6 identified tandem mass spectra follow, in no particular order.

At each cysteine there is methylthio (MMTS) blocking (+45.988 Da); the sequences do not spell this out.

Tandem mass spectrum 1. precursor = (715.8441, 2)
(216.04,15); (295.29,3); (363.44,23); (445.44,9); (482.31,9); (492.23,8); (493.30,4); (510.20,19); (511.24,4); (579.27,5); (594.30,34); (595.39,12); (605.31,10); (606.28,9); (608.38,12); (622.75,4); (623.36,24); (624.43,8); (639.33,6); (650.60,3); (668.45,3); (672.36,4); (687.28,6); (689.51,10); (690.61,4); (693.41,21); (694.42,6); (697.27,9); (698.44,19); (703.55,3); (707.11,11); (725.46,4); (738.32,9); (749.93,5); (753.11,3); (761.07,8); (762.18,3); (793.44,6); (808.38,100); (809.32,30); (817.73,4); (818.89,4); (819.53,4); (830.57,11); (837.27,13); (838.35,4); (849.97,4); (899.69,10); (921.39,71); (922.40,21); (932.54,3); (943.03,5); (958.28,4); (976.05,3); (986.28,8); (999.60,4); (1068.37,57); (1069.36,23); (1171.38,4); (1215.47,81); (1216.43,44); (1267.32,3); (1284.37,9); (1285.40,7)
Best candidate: SQFFIDVCNALK
Probability correct: 99%
Share of listed intensity explained: 78% | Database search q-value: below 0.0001 | Organism: Bemisia tabaci
Marked peaks:
(216.04,15) "b2"; (295.29,3) "?"; (363.44,23) "?"; (445.44,9) "y4"; (482.31,9) "a4"; (492.23,8) "b4-18"; (493.30,4) "?"; (510.20,19) "b4"; (511.24,4) "b4 13C"; (579.27,5) "?"; (594.30,34) "y5"; (595.39,12) "y5 13C"; (605.31,10) "b5-18"; (606.28,9) "?"; (608.38,12) "y10^2"; (622.75,4) "?"; (623.36,24) "b5"; (624.43,8) "b5 13C"; (639.33,6) "?"; (650.60,3) "?"; (668.45,3) "?"; (672.36,4) "y11^2"; (687.28,6) "?"; (689.51,10) "?"; (690.61,4) "?"; (693.41,21) "y6"; (694.42,6) "y6 13C"; (697.27,9) "?"; (698.44,19) "?"; (703.55,3) "?"; (707.11,11) "precursor-18^2"; (725.46,4) "?"; (738.32,9) "b6"; (749.93,5) "?"; (753.11,3) "?"; (761.07,8) "?"; (762.18,3) "?"; (793.44,6) "?"; (808.38,100) "y7"; (809.32,30) "y7 13C"; (817.73,4) "?"; (818.89,4) "?"; (819.53,4) "b7-18"; (830.57,11) "?"; (837.27,13) "b7"; (838.35,4) "b7 13C"; (849.97,4) "?"; (899.69,10) "?"; (921.39,71) "y8"; (922.40,21) "y8 13C"; (932.54,3) "?"; (943.03,5) "?"; (958.28,4) "?"; (976.05,3) "?"; (986.28,8) "b8"; (999.60,4) "?"; (1068.37,57) "y9"; (1069.36,23) "y9 13C"; (1171.38,4) "b10"; (1215.47,81) "y10"; (1216.43,44) "y10 13C"; (1267.32,3) "?"; (1284.37,9) "b11"; (1285.40,7) "b11 13C"

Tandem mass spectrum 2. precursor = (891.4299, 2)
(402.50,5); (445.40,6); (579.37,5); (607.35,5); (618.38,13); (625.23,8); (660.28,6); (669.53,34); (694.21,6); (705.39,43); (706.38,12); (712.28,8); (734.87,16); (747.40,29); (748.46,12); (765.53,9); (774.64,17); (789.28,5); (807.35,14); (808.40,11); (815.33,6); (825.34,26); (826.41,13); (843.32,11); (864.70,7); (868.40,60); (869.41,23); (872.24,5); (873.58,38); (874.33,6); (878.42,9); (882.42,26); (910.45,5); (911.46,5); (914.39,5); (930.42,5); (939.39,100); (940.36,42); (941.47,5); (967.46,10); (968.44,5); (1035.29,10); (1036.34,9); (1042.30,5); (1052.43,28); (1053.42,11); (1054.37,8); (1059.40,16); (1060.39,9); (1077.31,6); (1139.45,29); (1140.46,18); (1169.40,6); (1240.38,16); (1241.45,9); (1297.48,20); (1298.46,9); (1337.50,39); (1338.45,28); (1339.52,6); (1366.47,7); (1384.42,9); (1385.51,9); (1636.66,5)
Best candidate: FSYSGTSIAYSTDAALK
Probability correct: 99%
Share of listed intensity explained: 63% | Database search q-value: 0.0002 | Organism: Bemisia tabaci
Marked peaks:
(402.50,5) "?"; (445.40,6) "?"; (579.37,5) "?"; (607.35,5) "?"; (618.38,13) "y6"; (625.23,8) "b6-18"; (660.28,6) "?"; (669.53,34) "?"; (694.21,6) "?"; (705.39,43) "y7"; (706.38,12) "y7 13C"; (712.28,8) "b7-18"; (734.87,16) "?"; (747.40,29) "?"; (748.46,12) "?"; (765.53,9) "y15-18^2"; (774.64,17) "y15^2"; (789.28,5) "?"; (807.35,14) "?"; (808.40,11) "?"; (815.33,6) "a8"; (825.34,26) "b8-18"; (826.41,13) "b8-18 13C"; (843.32,11) "b8"; (864.70,7) "?"; (868.40,60) "y8"; (869.41,23) "y8 13C"; (872.24,5) "?"; (873.58,38) "?"; (874.33,6) "?"; (878.42,9) "?"; (882.42,26) "precursor-18^2"; (910.45,5) "?"; (911.46,5) "?"; (914.39,5) "b9"; (930.42,5) "?"; (939.39,100) "y9"; (940.36,42) "y9 13C"; (941.47,5) "?"; (967.46,10) "?"; (968.44,5) "?"; (1035.29,10) "?"; (1036.34,9) "?"; (1042.30,5) "?"; (1052.43,28) "y10"; (1053.42,11) "y10 13C"; (1054.37,8) "?"; (1059.40,16) "b10-18"; (1060.39,9) "b10-18 13C"; (1077.31,6) "b10"; (1139.45,29) "y11"; (1140.46,18) "y11 13C"; (1169.40,6) "?"; (1240.38,16) "y12"; (1241.45,9) "y12 13C"; (1297.48,20) "y13"; (1298.46,9) "y13 13C"; (1337.50,39) "?"; (1338.45,28) "?"; (1339.52,6) "?"; (1366.47,7) "y14-18"; (1384.42,9) "y14"; (1385.51,9) "y14 13C"; (1636.66,5) "?"

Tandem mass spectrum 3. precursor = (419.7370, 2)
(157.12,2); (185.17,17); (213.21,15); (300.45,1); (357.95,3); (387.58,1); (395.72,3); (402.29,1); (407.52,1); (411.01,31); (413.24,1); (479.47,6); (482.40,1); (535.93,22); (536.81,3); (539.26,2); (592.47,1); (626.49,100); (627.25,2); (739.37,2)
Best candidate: VISYTAGK
Probability correct: 90%
Share of listed intensity explained: 78% | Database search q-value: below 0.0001 | Organism: Bemisia tabaci
Marked peaks:
(157.12,2) "?"; (185.17,17) "a2"; (213.21,15) "b2"; (300.45,1) "?"; (357.95,3) "?"; (387.58,1) "?"; (395.72,3) "?"; (402.29,1) "?"; (407.52,1) "?"; (411.01,31) "precursor-18^2"; (413.24,1) "?"; (479.47,6) "?"; (482.40,1) "?"; (535.93,22) "?"; (536.81,3) "?"; (539.26,2) "y5"; (592.47,1) "?"; (626.49,100) "y6"; (627.25,2) "?"; (739.37,2) "y7"

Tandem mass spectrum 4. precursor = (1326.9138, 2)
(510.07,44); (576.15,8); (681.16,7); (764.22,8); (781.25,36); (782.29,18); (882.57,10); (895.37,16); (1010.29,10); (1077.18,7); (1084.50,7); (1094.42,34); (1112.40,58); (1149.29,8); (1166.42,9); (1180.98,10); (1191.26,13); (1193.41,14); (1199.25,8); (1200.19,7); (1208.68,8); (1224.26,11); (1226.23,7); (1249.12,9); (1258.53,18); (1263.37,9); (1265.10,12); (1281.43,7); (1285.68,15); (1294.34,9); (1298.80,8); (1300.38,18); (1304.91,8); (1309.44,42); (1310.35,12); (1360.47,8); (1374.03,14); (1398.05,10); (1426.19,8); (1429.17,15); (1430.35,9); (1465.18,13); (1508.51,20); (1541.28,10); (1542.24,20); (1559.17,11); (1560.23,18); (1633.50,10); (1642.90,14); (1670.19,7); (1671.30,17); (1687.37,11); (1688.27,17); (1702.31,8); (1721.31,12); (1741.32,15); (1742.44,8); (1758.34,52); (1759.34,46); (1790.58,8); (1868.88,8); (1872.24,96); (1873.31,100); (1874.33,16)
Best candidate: GDGSM[+15.9949]GNCCSGFCWQANPSSPGSCT
Probability correct: 90%
Share of listed intensity explained: 53% | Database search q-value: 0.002 | Organism: Bemisia tabaci
Marked peaks:
(510.07,44) "y5"; (576.15,8) "?"; (681.16,7) "?"; (764.22,8) "y8-17"; (781.25,36) "y8"; (782.29,18) "y8 13C"; (882.57,10) "?"; (895.37,16) "y9"; (1010.29,10) "?"; (1077.18,7) "b11"; (1084.50,7) "?"; (1094.42,34) "y11"; (1112.40,58) "?"; (1149.29,8) "?"; (1166.42,9) "?"; (1180.98,10) "?"; (1191.26,13) "?"; (1193.41,14) "?"; (1199.25,8) "?"; (1200.19,7) "?"; (1208.68,8) "?"; (1224.26,11) "b12"; (1226.23,7) "?"; (1249.12,9) "?"; (1258.53,18) "?"; (1263.37,9) "y12-17"; (1265.10,12) "?"; (1281.43,7) "?"; (1285.68,15) "?"; (1294.34,9) "?"; (1298.80,8) "?"; (1300.38,18) "?"; (1304.91,8) "?"; (1309.44,42) "?"; (1310.35,12) "?"; (1360.47,8) "?"; (1374.03,14) "?"; (1398.05,10) "?"; (1426.19,8) "?"; (1429.17,15) "y13"; (1430.35,9) "y13 13C"; (1465.18,13) "?"; (1508.51,20) "?"; (1541.28,10) "b14-18"; (1542.24,20) "b14-17"; (1559.17,11) "b14"; (1560.23,18) "?"; (1633.50,10) "y15"; (1642.90,14) "?"; (1670.19,7) "b15-17"; (1671.30,17) "?"; (1687.37,11) "b15"; (1688.27,17) "?"; (1702.31,8) "y16-18"; (1721.31,12) "?"; (1741.32,15) "b16-17"; (1742.44,8) "b16-17 13C"; (1758.34,52) "b16"; (1759.34,46) "b16 13C"; (1790.58,8) "?"; (1868.88,8) "?"; (1872.24,96) "b17"; (1873.31,100) "b17 13C"; (1874.33,16) "?"

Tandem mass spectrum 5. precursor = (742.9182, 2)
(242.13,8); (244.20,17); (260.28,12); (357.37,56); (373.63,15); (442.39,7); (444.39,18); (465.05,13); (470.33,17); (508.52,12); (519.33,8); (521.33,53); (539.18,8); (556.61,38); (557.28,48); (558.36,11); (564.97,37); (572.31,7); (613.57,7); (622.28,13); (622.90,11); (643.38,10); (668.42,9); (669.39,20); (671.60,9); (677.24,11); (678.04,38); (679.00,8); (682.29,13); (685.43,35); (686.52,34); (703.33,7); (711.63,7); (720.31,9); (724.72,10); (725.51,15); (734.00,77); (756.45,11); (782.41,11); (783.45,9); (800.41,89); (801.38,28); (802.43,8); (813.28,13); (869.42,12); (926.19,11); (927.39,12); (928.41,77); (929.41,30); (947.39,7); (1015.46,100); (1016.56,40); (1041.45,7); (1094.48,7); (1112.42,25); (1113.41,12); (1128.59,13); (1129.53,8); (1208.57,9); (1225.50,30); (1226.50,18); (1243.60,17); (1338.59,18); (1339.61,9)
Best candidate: [+42.0106]-AQDLSKDQLALLK
Probability correct: 99%
Share of listed intensity explained: 69% | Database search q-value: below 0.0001 | Organism: Bemisia tabaci
Marked peaks:
(242.13,8) "b2 or y2-18"; (244.20,17) "?"; (260.28,12) "y2"; (357.37,56) "b3"; (373.63,15) "?"; (442.39,7) "a4"; (444.39,18) "y4"; (465.05,13) "y8^2 or b8^2"; (470.33,17) "b4"; (508.52,12) "y9^2"; (519.33,8) "?"; (521.33,53) "b9^2"; (539.18,8) "b5-18"; (556.61,38) "?"; (557.28,48) "y5 or b5"; (558.36,11) "?"; (564.97,37) "y10^2"; (572.31,7) "?"; (613.57,7) "?"; (622.28,13) "y11^2"; (622.90,11) "?"; (643.38,10) "?"; (668.42,9) "y6-17 or b6-17"; (669.39,20) "?"; (671.60,9) "?"; (677.24,11) "?"; (678.04,38) "?"; (679.00,8) "?"; (682.29,13) "?"; (685.43,35) "y6"; (686.52,34) "?"; (703.33,7) "?"; (711.63,7) "?"; (720.31,9) "?"; (724.72,10) "?"; (725.51,15) "?"; (734.00,77) "precursor-18^2"; (756.45,11) "?"; (782.41,11) "b7-18 or y7-18"; (783.45,9) "?"; (800.41,89) "y7"; (801.38,28) "y7 13C"; (802.43,8) "?"; (813.28,13) "?"; (869.42,12) "?"; (926.19,11) "?"; (927.39,12) "?"; (928.41,77) "y8 or b8"; (929.41,30) "?"; (947.39,7) "?"; (1015.46,100) "y9"; (1016.56,40) "y9 13C"; (1041.45,7) "b9"; (1094.48,7) "b10-18"; (1112.42,25) "b10"; (1113.41,12) "b10 13C"; (1128.59,13) "y10"; (1129.53,8) "y10 13C"; (1208.57,9) "b11-17"; (1225.50,30) "b11"; (1226.50,18) "b11 13C"; (1243.60,17) "y11"; (1338.59,18) "b12"; (1339.61,9) "b12 13C"

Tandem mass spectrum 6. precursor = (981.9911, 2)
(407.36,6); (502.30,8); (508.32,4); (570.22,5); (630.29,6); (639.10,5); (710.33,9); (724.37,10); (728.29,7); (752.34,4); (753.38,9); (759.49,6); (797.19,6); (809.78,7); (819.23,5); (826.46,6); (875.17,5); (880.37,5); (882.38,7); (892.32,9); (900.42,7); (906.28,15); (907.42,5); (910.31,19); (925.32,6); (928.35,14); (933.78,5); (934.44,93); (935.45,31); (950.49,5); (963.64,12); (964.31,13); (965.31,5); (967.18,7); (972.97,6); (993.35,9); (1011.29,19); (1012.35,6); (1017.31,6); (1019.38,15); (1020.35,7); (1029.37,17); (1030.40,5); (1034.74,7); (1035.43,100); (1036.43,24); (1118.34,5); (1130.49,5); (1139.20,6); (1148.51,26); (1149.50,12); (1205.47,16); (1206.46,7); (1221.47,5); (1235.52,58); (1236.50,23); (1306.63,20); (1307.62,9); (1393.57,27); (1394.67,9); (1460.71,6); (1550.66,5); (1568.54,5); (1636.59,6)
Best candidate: YYGGESASLTPLSELFTK
Probability correct: 99%
Share of listed intensity explained: 70% | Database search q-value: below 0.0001 | Organism: Bemisia tabaci
Marked peaks:
(407.36,6) "?"; (502.30,8) "?"; (508.32,4) "y4"; (570.22,5) "b5"; (630.29,6) "?"; (639.10,5) "b6-18"; (710.33,9) "b7-18"; (724.37,10) "y6"; (728.29,7) "b7"; (752.34,4) "?"; (753.38,9) "?"; (759.49,6) "?"; (797.19,6) "b8-18"; (809.78,7) "?"; (819.23,5) "?"; (826.46,6) "?"; (875.17,5) "?"; (880.37,5) "?"; (882.38,7) "?"; (892.32,9) "?"; (900.42,7) "?"; (906.28,15) "?"; (907.42,5) "?"; (910.31,19) "b9-18"; (925.32,6) "?"; (928.35,14) "b9"; (933.78,5) "?"; (934.44,93) "y8"; (935.45,31) "y8 13C"; (950.49,5) "?"; (963.64,12) "?"; (964.31,13) "?"; (965.31,5) "?"; (967.18,7) "?"; (972.97,6) "precursor-18^2"; (993.35,9) "?"; (1011.29,19) "b10-18"; (1012.35,6) "b10-18 13C"; (1017.31,6) "?"; (1019.38,15) "?"; (1020.35,7) "?"; (1029.37,17) "b10"; (1030.40,5) "b10 13C"; (1034.74,7) "?"; (1035.43,100) "y9"; (1036.43,24) "y9 13C"; (1118.34,5) "?"; (1130.49,5) "y10-18"; (1139.20,6) "?"; (1148.51,26) "y10"; (1149.50,12) "y10 13C"; (1205.47,16) "?"; (1206.46,7) "?"; (1221.47,5) "b12-18"; (1235.52,58) "y11"; (1236.50,23) "y11 13C"; (1306.63,20) "y12"; (1307.62,9) "y12 13C"; (1393.57,27) "y13"; (1394.67,9) "y13 13C"; (1460.71,6) "?"; (1550.66,5) "b15-18"; (1568.54,5) "b15"; (1636.59,6) "?"

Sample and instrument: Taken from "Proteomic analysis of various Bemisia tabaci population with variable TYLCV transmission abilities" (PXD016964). This one is from Bemisia tabaci. Sample details: material: whole adult insects; medium: cotton seedlings. The peptides come from proteins digested with trypsin. MS/MS acquired on LTQ Orbitrap Velos. Low-resolution MS/MS; allow 0.5 m/z on fragment masses.